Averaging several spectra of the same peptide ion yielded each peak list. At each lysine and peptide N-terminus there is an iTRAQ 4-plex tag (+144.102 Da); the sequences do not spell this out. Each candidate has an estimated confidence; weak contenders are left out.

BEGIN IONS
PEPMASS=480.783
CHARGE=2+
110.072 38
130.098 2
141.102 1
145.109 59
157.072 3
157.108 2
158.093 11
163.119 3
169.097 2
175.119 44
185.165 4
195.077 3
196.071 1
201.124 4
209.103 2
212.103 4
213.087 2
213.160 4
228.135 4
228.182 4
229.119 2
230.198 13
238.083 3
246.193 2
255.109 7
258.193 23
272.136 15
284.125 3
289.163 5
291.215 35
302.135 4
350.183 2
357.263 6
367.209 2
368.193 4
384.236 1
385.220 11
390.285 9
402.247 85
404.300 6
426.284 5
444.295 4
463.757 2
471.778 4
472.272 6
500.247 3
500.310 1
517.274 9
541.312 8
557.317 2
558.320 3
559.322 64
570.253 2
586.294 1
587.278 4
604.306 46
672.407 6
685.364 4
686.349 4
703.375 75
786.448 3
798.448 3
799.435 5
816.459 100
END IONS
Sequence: LVSDINR
P(correct): 99%
Modified residues: only the fixed ones; Matched intensity: 67%; Cleavages seen: 6 of 6; Residues the ladder does not order: none
Fragment annotation: 175.119 (y1), 289.163 (y2), 402.247 (y3), 517.274 (y4), 604.306 (y5), 703.375 (y6), 258.193 (b1), 357.263 (b2), 444.295 (b3), 559.322 (b4), 672.407 (b5), 786.448 (b6), 157.108 (y1-H2O), 158.093 (y1-NH3), 272.136 (y2-NH3), 384.236 (y3-H2O), 385.220 (y3-NH3), 500.247 (y4-NH3), 586.294 (y5-H2O), 587.278 (y5-NH3), 685.364 (y6-H2O), 686.349 (y6-NH3), 426.284 (b3-H2O), 541.312 (b4-H2O), 230.198 (a1), 471.778 (prec-H2O^2+), 472.272 (prec-NH3^2+), 201.124 (internal-DI-CO), 228.135 (internal-IN), 229.119 (internal-DI), 284.125 (internal-VSD-H2O), 302.135 (internal-VSD), 145.109 (tag ion)

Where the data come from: Sample species: Plasmodium falciparum. Precursor fragmentation: HCD.